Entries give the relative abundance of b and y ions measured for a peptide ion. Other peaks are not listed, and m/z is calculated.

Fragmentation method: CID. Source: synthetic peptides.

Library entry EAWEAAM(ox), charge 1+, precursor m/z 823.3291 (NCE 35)
237.090 [0.020] y(2)
308.127 [0.110] y(3)
387.166 [0.290] b(3)
437.170 [0.110] y(4)
516.209 [0.180] b(4)
587.246 [0.400] b(5)
623.249 [0.290] y(5)
658.283 [1.000] b(6)
694.286 [0.020] y(6)

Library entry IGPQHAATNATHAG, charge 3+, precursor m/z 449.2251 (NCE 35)
171.113 [0.129] b(2)
267.145 [0.032] b(5)^2
284.135 [0.032] y(3)
285.635 [0.032] y(6)^2
302.664 [0.064] b(6)^2
336.159 [0.129] y(7)^2
338.182 [0.161] b(7)^2
371.678 [0.129] y(8)^2
385.183 [0.193] y(4)
388.706 [0.129] b(8)^2
396.224 [0.032] b(4)
456.220 [0.129] y(5)
475.726 [0.097] y(10)^2
481.246 [0.064] b(10)^2
531.770 [0.064] b(11)^2
533.283 [0.097] b(5)
570.263 [0.258] y(6)
588.281 [0.742] y(12)^2
600.299 [0.129] b(12)^2
616.792 [1.000] y(13)^2
671.311 [0.290] y(7)
675.357 [0.064] b(7)
742.348 [0.097] y(8)

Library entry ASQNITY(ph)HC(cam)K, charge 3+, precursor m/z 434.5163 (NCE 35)
159.076 [0.170] b(2)
307.143 [0.010] y(2)
344.120 [0.030] y(4)^2
394.643 [0.170] y(5)^2
401.178 [0.030] b(4)
444.202 [0.020] y(3)
451.186 [0.090] y(6)^2
498.203 [0.010] b(8)^2
508.207 [0.480] y(7)^2
514.262 [0.050] b(5)
572.236 [0.330] y(8)^2
578.218 [0.020] b(9)^2
615.752 [1.000] y(9)^2
687.232 [0.040] y(4)
788.280 [0.060] y(5)

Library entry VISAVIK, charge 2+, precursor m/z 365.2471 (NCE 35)
147.113 [1.000] y(1)
213.160 [0.080] b(2)
259.171 [0.030] y(5)^2
260.197 [0.680] y(2)
315.713 [0.010] y(6)^2
359.265 [0.770] y(3)
371.229 [0.280] b(4)
430.302 [0.020] y(4)
470.297 [0.710] b(5)
517.334 [0.030] y(5)
583.381 [0.780] b(6)

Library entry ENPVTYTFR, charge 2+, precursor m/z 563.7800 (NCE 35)
175.119 [0.040] y(1)
244.093 [0.170] b(2)
322.187 [0.340] y(2)
393.711 [0.240] y(6)^2
423.235 [0.740] y(3)
440.214 [0.070] b(4)
442.237 [1.000] y(7)^2
499.259 [0.030] y(8)^2
541.262 [0.080] b(5)
586.298 [0.770] y(4)
687.346 [0.940] y(5)
704.325 [0.020] b(6)
786.414 [0.050] y(6)
805.373 [0.020] b(7)
883.467 [0.810] y(7)

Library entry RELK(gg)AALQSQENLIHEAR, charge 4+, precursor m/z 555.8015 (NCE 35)
175.119 [0.020] y(1)
246.156 [0.100] y(2)
246.813 [0.020] y(6)^3
256.632 [0.120] y(4)^2
261.821 [0.020] b(6)^3
286.151 [0.060] b(2)
313.174 [0.090] y(5)^2
321.190 [0.050] b(4)^2
327.842 [0.030] y(8)^3
342.201 [0.050] b(8)^3
356.709 [0.080] b(5)^2
369.716 [0.060] y(6)^2
370.528 [0.020] y(9)^3
371.212 [0.040] b(9)^3
375.199 [0.110] y(3)
392.227 [0.300] b(6)^2
399.235 [0.230] b(3)
413.898 [0.040] b(10)^3
426.738 [0.220] y(7)^2
442.225 [0.080] y(11)^3
448.769 [0.440] b(7)^2
456.913 [0.080] b(11)^3
479.920 [0.140] y(12)^3
491.259 [0.120] y(8)^2
494.927 [0.080] b(12)^3
503.599 [0.210] y(13)^3
512.258 [0.730] y(4)
527.278 [0.610] y(14)^3
532.622 [0.100] b(13)^3
570.316 [0.010] b(14)^3
598.805 [1.000] y(10)^2
607.990 [0.100] y(15)^3
616.003 [0.100] b(15)^3
620.344 [0.130] b(10)^2
625.342 [0.180] y(5)
641.373 [0.220] b(4)
645.685 [0.180] y(16)^3
659.017 [0.150] b(16)^3
662.834 [0.920] y(11)^2
682.696 [0.050] b(17)^3
684.865 [0.330] b(11)^2
688.699 [0.020] y(17)^3
712.410 [0.190] b(5)
719.376 [0.860] y(12)^2
738.426 [0.040] y(6)
741.887 [0.170] b(12)^2
754.894 [0.280] y(13)^2
783.447 [0.220] b(6)
790.413 [0.200] y(14)^2
798.429 [0.140] b(13)^2
852.469 [0.040] y(7)
896.531 [0.120] b(7)
911.482 [0.010] y(15)^2
923.500 [0.020] b(15)^2
981.511 [0.040] y(8)
1024.590 [0.010] b(8)
1196.602 [0.010] y(10)